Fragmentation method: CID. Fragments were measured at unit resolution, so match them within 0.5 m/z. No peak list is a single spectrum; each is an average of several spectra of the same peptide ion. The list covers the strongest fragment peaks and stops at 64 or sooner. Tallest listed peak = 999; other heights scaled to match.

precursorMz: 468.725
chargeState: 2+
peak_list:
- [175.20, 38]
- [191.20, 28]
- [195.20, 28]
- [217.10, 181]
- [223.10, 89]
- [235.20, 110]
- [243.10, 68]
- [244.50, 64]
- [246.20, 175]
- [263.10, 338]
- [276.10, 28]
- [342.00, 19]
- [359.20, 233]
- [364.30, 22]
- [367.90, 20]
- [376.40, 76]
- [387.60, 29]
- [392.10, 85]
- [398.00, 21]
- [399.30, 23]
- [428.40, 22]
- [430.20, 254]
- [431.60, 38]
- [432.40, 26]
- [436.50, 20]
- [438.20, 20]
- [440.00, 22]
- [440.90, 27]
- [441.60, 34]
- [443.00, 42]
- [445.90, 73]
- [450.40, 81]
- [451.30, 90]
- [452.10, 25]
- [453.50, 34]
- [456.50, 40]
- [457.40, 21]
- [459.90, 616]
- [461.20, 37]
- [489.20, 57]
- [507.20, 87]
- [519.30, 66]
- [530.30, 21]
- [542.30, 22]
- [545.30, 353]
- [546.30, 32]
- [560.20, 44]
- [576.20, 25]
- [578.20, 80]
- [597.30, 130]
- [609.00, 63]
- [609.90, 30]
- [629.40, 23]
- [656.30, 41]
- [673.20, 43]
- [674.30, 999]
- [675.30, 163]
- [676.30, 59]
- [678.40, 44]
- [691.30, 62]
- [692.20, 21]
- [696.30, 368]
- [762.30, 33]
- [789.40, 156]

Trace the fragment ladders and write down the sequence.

Neutral mass 935.435 Da (precursor m/z 468.725, 2+).

y ladder, starting at 19.018 for water plus a proton, read from the C-terminus:
y1 175.20: +156.18 = R
y2 246.20: +71.00 = A
y3 359.20: +113.00 = L/I
y4 430.20: +71.00 = A
y5 545.30: +115.10 = D
y6 674.30: +129.00 = E
y7 789.40: +115.10 = D
Last y ion to whole peptide (MH+): 147.04 = F

Reading from the N-terminal end, the b series starts at a proton (1.007):
b2 263.10: +262.09 = a gap that may be D + F, or D + M(+15.99), or M + M, or V + Y (this step gives no order)
b3 392.10: +129.00 = E
b4 507.20: +115.10 = D
b5 578.20: +71.00 = A
b6 691.30: +113.10 = L/I
b7 762.30: +71.00 = A
From the last b ion up to MH+ less water: 156.13 = R

The peptide in the match is FDEDAIAR, at 935.435 Da by calculation. The masses do not tell L from I, so that choice is not read from the ladders.

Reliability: 99%
Peak identities:
  175.20 y1
  235.20 a2
  246.20 y2
  263.10 b2
  359.20 y3
  392.10 b3
  430.20 y4
  459.90 precursor-H2O^2+
  489.20 b4-H2O
  507.20 b4
  545.30 y5
  546.30 y5 isotope
  560.20 b5-H2O
  578.20 b5
  656.30 y6-H2O
  673.20 b6-H2O
  674.30 y6
  675.30 y6 isotope
  691.30 b6
  692.20 b6 isotope
  762.30 b7
  789.40 y7